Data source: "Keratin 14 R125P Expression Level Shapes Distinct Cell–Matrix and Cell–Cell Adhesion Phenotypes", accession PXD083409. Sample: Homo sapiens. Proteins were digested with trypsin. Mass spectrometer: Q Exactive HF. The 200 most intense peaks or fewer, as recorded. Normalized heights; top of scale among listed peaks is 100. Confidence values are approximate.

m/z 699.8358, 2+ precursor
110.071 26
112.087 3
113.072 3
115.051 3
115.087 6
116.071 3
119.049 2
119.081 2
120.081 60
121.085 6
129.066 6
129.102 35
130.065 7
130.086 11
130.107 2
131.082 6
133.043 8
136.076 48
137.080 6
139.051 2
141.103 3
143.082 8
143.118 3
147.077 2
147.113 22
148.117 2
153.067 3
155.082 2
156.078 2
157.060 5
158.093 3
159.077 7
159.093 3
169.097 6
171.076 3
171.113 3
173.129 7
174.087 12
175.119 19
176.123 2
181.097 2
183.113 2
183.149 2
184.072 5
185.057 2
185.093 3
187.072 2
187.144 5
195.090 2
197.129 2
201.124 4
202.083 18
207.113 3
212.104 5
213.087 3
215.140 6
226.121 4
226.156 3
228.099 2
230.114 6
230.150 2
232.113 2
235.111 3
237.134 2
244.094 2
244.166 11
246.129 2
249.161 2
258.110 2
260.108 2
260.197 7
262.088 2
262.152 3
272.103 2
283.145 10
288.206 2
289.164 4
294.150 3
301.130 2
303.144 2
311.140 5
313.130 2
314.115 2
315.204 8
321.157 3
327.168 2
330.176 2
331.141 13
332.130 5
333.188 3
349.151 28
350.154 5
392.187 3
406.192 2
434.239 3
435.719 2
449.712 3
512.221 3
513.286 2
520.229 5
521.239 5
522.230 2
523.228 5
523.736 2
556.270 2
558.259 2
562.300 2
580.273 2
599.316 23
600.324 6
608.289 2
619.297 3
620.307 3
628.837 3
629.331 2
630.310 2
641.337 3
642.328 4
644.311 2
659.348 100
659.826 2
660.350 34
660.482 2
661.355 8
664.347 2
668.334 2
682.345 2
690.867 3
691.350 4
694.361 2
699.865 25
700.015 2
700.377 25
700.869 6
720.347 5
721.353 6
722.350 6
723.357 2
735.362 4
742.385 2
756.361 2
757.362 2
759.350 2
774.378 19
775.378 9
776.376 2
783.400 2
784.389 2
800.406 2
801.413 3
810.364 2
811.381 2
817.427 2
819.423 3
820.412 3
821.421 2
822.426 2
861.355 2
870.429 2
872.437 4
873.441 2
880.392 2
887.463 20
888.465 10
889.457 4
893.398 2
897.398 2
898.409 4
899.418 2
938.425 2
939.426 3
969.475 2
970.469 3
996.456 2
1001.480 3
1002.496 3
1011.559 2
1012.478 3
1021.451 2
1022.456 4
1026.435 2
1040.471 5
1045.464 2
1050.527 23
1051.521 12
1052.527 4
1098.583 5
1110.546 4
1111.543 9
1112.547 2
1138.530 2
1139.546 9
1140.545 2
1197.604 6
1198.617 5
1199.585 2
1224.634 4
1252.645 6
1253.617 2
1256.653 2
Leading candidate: NSFYLDPQTASR, 0.99
Calculated mass: 1397.6575 Da
Precursor error: -0.4 ppm
Explained intensity: 47%
Observed mass: 1397.657 Da
Marked peaks: immonium R-NH3 112.087, immonium F 120.081, immonium F M+1 121.085, int(AS-CO) 131.082, immonium Y 136.076, immonium Y M+1 137.080, y(1)-NH3 158.093, int(AS) 159.077, a(2) 174.087, y(1) 175.119, y(1) M+1 176.123, b(2)-H2O 184.072, b(2)-NH3 185.057, int(DP-CO) 185.093, b(2) 202.083, int(SF-CO) 207.113, int(QT-H2O) 212.104, int(DP) 213.087, int(PQ) 226.121, int(QT) 230.114, int(SF) 235.111, y(2) 262.152, int(FY-CO) 283.145, int(FY) 311.140, a(3) 321.157, int(PQT) 327.168, y(6) 2+ 330.176, b(3)-H2O 331.141, b(3)-NH3 332.130, y(3) 333.188, b(3) 349.151, b(3) M+1 350.154, y(4) 434.239, y(8)-NH3 2+ 435.719, b(4) 512.221, y(5) 562.300, y(6)-H2O 641.337, y(6)-NH3 642.328, y(6) 659.348, y(6) M+1 660.350, y(6) M+2 661.355, y(7)-H2O 756.361, y(7) 774.378, y(7) M+1 775.378, y(7) M+2 776.376, y(8)-NH3 870.429, y(8) 887.463, y(8) M+1 888.465, y(9) 1050.527, y(10) 1197.604, y(10) M+1 1198.617